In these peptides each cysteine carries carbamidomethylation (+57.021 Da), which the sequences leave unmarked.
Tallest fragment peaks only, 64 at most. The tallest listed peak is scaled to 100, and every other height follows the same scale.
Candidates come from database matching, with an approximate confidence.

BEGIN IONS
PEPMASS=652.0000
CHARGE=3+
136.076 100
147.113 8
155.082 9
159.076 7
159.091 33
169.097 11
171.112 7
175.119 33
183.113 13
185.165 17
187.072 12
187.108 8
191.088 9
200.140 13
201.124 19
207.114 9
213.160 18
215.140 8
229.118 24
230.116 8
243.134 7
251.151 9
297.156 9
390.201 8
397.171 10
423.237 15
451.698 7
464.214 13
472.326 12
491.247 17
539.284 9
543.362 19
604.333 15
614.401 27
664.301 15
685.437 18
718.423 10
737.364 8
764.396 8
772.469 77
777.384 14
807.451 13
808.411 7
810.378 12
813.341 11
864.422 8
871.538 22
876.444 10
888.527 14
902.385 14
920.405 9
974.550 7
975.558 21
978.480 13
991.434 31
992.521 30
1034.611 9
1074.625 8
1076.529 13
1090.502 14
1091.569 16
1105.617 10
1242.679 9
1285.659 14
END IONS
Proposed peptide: QATGTSDSTAYVSAAAALLR
Reliability: high
PTMs: none
Molecular formula: C82H136N24O31
Intensity explained: 34%
Backbone bonds with an ion: 8 of 19
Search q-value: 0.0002
Protein match: Thermophilic serine proteinase (SRIMR7_10645, A0ABY3Z292)
Protein positions: 234-253
Measured neutral mass: 1952.978 Da
Peak annotations:
- Y immonium, 136.076
- y1, 175.119
- ATG internal, 230.116
- y4, 472.326
- y5, 543.362
- y6, 614.401
- y7, 685.437
- y8, 772.469
- y9, 871.538
- b10-H2O, 902.385
- b10, 920.405
- y10, 1034.611

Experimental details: The specimen is from Streptomyces rimosus subsp. rimosus. The sample: material: cells. The protease used was trypsin. MS instrument: Q Exactive HF. Processing: isotope clusters collapsed and converted to charge 1; other peaks left as measured.